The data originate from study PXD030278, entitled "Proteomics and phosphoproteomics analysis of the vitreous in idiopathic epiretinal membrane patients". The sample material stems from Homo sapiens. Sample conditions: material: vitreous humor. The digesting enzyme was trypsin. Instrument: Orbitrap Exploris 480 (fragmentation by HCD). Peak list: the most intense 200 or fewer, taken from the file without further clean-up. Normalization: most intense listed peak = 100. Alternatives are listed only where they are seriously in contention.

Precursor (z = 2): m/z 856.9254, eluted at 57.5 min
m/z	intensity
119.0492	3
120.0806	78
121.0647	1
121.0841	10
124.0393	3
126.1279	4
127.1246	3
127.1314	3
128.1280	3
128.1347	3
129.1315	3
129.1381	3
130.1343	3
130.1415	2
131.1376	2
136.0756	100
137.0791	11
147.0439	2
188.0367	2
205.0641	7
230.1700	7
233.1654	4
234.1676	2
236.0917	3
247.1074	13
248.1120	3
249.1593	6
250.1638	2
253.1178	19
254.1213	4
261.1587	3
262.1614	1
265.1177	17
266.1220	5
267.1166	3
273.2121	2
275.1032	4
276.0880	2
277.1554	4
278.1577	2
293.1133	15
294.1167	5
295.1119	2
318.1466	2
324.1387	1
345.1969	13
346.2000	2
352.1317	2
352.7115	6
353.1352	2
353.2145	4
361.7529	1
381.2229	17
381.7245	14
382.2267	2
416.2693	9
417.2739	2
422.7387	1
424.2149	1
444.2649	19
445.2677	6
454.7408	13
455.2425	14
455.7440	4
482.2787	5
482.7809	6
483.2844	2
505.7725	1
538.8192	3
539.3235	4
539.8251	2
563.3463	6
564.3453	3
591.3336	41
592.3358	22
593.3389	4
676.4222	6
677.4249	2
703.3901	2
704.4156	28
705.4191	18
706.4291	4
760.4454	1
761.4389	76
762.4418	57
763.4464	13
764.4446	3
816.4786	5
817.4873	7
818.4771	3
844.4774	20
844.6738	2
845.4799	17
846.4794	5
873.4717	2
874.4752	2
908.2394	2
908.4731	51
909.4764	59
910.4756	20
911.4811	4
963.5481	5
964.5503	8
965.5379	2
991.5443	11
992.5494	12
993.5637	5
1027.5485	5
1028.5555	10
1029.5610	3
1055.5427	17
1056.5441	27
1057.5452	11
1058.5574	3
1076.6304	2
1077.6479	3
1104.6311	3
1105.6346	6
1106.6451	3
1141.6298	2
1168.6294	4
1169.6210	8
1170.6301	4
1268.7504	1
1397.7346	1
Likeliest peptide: [+229.1629]-DVFLGM[+15.9949]FLYEYA
How sure: 0.99
PTMs: a TMT 6/10/11-plex tag on the N-terminus and oxidation on M6
Molecular formula: C80[13C]4H118N13[15N]O22S
Explained intensity: 76%
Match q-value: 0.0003
Source protein: Albumin (ALB, P02768)
Species: Homo sapiens
Measured neutral mass: 1711.836 Da
Peptide ends: one end was not made by the enzyme
Order not shown by the fragments: Y9-E10, Y11-A12
Ions assigned:
- 120.0806: imm(F)
- 121.0841: imm(F) M+1
- 126.1279: tag reporter
- 127.1246: tag reporter
- 127.1314: tag reporter
- 128.1280: tag reporter
- 128.1347: tag reporter
- 129.1315: tag reporter
- 129.1381: tag reporter
- 130.1343: tag reporter
- 130.1415: tag reporter
- 131.1376: tag reporter
- 136.0756: imm(Y)
- 137.0791: imm(Y) M+1
- 205.0641: int GM[+15.9949]
- 230.1700: tag ion
- 233.1654: int FL-28
- 249.1593: int LY-28
- 250.1638: int LY-28 M+1
- 253.1178: y2
- 254.1213: y2 M+1
- 261.1587: int FL
- 265.1177: int YE-28
- 266.1220: int YE-28 M+1
- 267.1166: int M[+15.9949]F-28
- 275.1032: int YE-18
- 277.1554: int LY
- 278.1577: int LY M+1
- 293.1133: int YE
- 294.1167: int YE M+1
- 295.1119: int M[+15.9949]F
- 318.1466: int LGM[+15.9949]
- 345.1969: b1
- 346.2000: b1 M+1
- 352.1317: int GM[+15.9949]F
- 416.2693: a2
- 417.2739: a2 M+1
- 444.2649: b2
- 445.2677: b2 M+1
- 591.3336: b3
- 592.3358: b3 M+1
- 593.3389: b3 M+2
- 676.4222: a4
- 677.4249: a4 M+1
- 704.4156: b4
- 705.4191: b4 M+1
- 761.4389: b5
- 762.4418: b5 M+1
- 763.4464: b5 M+2
- 764.4446: b5 M+3
- 844.4774: b6-64
- 845.4799: b6-64 M+1
- 846.4794: b6-64 M+2
- 908.4731: b6
- 909.4764: b6 M+1
- 910.4756: b6 M+2
- 911.4811: b6 M+3
- 991.5443: b7-64
- 992.5494: b7-64 M+1
- 1027.5485: a7
- 1055.5427: b7
- 1104.6311: b8-64
- 1168.6294: b8